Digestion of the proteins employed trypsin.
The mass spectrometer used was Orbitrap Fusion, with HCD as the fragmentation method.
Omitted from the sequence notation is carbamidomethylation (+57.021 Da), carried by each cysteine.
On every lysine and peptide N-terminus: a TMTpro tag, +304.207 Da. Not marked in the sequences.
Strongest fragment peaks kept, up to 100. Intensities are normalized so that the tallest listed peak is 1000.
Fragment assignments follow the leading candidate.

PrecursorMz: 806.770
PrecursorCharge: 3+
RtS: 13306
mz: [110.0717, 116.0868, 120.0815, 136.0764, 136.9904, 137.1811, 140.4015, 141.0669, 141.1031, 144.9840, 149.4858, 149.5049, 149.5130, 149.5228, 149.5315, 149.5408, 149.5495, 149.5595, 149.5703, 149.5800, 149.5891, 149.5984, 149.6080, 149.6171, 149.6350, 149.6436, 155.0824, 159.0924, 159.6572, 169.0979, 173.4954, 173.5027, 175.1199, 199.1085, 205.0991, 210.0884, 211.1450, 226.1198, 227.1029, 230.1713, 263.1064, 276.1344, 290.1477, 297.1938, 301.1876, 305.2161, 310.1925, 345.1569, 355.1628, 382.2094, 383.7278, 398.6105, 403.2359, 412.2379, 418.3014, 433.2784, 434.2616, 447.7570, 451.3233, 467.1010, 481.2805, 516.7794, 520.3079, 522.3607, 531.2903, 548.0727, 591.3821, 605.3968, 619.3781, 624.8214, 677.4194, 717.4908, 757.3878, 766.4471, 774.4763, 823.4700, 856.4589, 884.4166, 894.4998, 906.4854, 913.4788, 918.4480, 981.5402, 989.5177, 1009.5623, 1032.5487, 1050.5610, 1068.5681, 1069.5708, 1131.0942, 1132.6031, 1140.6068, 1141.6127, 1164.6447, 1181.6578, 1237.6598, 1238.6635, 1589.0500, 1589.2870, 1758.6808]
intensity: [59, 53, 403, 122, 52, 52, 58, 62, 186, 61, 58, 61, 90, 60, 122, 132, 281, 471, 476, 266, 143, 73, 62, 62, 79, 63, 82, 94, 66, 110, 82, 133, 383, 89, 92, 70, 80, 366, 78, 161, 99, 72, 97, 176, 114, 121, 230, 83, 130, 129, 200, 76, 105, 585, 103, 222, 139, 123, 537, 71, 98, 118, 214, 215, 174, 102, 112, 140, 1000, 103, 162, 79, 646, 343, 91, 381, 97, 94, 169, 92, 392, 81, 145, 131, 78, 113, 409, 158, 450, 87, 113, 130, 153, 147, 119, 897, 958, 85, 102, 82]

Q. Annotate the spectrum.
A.
mz,ion
175.1199,y1
290.1477,y2
403.2359,y3
531.2903,y4
757.3878,y6
856.4589,y7
913.4788,y8
1069.5708,y10
1140.6068,y11
1237.6598,y12
433.2784,b1
520.3079,b2
619.3781,b3
766.4471,b4
823.4700,b5
894.4998,b6
981.5402,b7
1068.5681,b8
1181.6578,b9
1050.5610,b8-H2O
591.3821,a3
226.1198,int(PAG)
276.1344,int(FGA)
355.1628,int(PEQ)
382.2094,int(PAGVG)
481.2805,int(PAGVGV)
120.0815,immonium F
305.2161,intact tag
1141.6127,y11 iso1
1238.6635,y12 iso1

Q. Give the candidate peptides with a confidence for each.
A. QSVFGASSLPAGVGVPEQLDR
Est. probability: 0.99

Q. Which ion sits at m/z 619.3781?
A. You are looking at b3 at m/z 619.3781, which corresponds to the first 3 residues (QSV), charge 1+.

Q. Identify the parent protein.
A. Inositol 1,4,5-trisphosphate-gated calcium channel ITPR3 (Itpr3, P70227), residues 933 to 953.

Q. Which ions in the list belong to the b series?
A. b1, b2, b3, b4, b5, b6, b7, b8 and b9.

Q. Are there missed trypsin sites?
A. No site was missed.